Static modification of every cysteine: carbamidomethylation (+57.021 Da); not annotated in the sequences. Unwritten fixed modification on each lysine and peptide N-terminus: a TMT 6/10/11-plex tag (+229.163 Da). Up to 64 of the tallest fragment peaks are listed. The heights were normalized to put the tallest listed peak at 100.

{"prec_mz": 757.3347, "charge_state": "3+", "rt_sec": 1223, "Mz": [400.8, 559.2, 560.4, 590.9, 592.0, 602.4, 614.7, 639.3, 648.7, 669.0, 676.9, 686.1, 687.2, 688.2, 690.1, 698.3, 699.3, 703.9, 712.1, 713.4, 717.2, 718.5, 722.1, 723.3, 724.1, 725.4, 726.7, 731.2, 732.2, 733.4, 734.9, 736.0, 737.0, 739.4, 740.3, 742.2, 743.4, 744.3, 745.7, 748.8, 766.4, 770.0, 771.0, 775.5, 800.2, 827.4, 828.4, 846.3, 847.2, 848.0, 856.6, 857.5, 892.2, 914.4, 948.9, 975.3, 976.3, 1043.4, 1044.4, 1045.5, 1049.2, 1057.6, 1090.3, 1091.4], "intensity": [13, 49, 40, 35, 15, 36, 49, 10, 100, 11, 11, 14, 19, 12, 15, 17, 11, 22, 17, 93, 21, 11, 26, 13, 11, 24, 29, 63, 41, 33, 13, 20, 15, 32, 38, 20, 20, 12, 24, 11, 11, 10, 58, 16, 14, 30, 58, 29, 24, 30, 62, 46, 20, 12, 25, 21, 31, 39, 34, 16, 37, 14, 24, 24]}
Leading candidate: GGGGGGGGGGGGEHDEN[Deamidated]GDALAER (confidence 0.95)
Mods: deamidation on N17
Chemical formula: C85[13C]4H137N30[15N]O39
Calculated monoisotopic mass: 2268.9794 Da
Precursor error: +1.2 ppm
Intensity explained: 27%
Observed mass: 2268.982 Da
Residues whose order the peaks leave open: G1-G10, G18-D19, A20-R24
Peak assignments:
648.7: b_15++
731.2: y_7
856.6: b_19++
559.2: y_5
1043.4: b_13
590.9: b_14++
846.3: y_8
1090.3: y_10
975.3: y_9
736.0: y_14++
800.2: b_10
914.4: b_12
639.3: b_15-H2O++

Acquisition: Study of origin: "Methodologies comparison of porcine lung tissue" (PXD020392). Sample species: Sus scrofa domesticus. Experimental condition: material: lung tissue; tmt mix: control and hydrogen sulfide inhalation lung samples; fraction: fraction 4. Peptides were generated by digestion with trypsin. The spectra come from Orbitrap Fusion Lumos, and fragmentation was by CID. Fragment masses are of low resolution, good to about 0.5 m/z.